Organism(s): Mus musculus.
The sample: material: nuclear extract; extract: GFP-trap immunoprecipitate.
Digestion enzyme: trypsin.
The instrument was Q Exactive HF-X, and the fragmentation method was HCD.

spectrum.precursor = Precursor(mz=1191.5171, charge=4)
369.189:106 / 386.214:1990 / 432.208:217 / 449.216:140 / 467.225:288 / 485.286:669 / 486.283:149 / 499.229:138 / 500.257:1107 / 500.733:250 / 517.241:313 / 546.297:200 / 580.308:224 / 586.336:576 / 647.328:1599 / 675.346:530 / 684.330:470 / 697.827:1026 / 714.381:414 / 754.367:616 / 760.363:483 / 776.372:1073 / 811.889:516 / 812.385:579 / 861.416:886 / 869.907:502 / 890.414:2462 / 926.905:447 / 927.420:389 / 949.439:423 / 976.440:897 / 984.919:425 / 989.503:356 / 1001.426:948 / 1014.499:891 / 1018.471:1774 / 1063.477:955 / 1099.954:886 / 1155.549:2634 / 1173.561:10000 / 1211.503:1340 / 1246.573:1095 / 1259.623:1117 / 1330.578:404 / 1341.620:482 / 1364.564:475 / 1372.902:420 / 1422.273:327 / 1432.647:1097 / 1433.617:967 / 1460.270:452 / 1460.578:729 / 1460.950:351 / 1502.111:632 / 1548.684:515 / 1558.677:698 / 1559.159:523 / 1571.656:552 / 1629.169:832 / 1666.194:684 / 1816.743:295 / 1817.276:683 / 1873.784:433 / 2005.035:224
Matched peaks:
| m/z | ion |
|---|---|
| 386.214 | y3+ |
| 500.257 | y4+ |
| 647.328 | y5+ |
| 776.372 | y6+ |
| 890.414 | y7+ |
| 1018.471 | y8+ |
| 1246.573 | y10+ |
| 1432.647 | y11+ |
| 467.225 | b4+ |
| 580.308 | b5+ |
| 1014.499 | b8+ |
| 697.827 | b12++ |
| 754.367 | b13++ |
| 811.889 | b14++ |
| 926.905 | b16++ |
| 1001.426 | b25+++ |
| 1666.194 | b28++ |
| 1816.743 | b30++ |
| 1211.503 | b30+++ |
| 1372.902 | b34+++ |
| 369.189 | y3-NH3+ |
| 500.733 | y8-H2O++ |
| 449.216 | b4-H2O+ |
| 812.385 | b14++ M+1 |
Peptide candidates:
1. (+42.01)-SLSHLYRDGEGHLDDDDDDERENFEITDWDLQNEFNPNR (90%)
Modified residues: acetylation on the N-terminus; Elemental formula: C201H288N58O78; Calculated monoisotopic mass: 4762.0352 Da; Matched intensity: 39%; Bonds covered: 17 of 38; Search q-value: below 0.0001; Protein: Tuftelin-interacting protein 11 (Tfip11, Q9ERA6); Position in protein: 2-40; Taxon: Mus musculus; Measured neutral mass: 4762.039 Da; Order not shown by the fragments: S1-H4, Y6-D8, G9-H12, D17-E25, I26-D28, P37-R39